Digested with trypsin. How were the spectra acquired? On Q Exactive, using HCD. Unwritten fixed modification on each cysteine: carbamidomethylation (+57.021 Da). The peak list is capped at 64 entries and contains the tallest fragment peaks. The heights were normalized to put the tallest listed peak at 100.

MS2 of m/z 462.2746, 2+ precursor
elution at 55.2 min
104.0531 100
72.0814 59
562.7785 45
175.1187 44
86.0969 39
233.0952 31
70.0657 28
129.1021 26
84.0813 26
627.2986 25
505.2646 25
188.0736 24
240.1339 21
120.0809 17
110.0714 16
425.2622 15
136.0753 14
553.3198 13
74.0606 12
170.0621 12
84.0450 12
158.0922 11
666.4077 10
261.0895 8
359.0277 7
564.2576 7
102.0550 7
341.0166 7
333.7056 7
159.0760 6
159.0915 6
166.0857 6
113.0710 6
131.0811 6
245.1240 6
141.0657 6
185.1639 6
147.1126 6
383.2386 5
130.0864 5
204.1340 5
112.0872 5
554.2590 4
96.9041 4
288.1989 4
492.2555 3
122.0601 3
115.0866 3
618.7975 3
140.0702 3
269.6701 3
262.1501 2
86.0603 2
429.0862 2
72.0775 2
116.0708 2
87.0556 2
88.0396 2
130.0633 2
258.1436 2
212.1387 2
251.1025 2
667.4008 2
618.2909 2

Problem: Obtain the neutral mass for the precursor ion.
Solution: From (m/z − 1.00728) × 2 we get 922.535 Da.

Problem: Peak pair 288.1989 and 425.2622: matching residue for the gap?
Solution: Observed difference: 137.0633. Matching residue: histidine (H). Residue mass: 137.0589.

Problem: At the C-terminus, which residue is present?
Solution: Arginine, symbol R.

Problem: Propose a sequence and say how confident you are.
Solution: GTVLQHLR
P(correct): 0.99

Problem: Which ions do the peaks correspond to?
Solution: 72.0814 immonium V, 74.0606 immonium T, 84.0450 immonium Q-NH3, 86.0969 immonium L/I, 110.0714 immonium H, 112.0872 immonium R-NH3, 131.0811 a2, 141.0657 b2-H2O, 158.0922 y1-NH3, 159.0760 b2, 175.1187 y1, 240.1339 b3-H2O, 258.1436 b3, 288.1989 y2, 333.7056 y5 2+, 383.2386 y6 2+, 425.2622 y3, 553.3198 y4, 666.4077 y5

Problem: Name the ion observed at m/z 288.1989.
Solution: m/z 288.1989 is labelled y2, which refers to the last 2 residues (LR), charge 1+.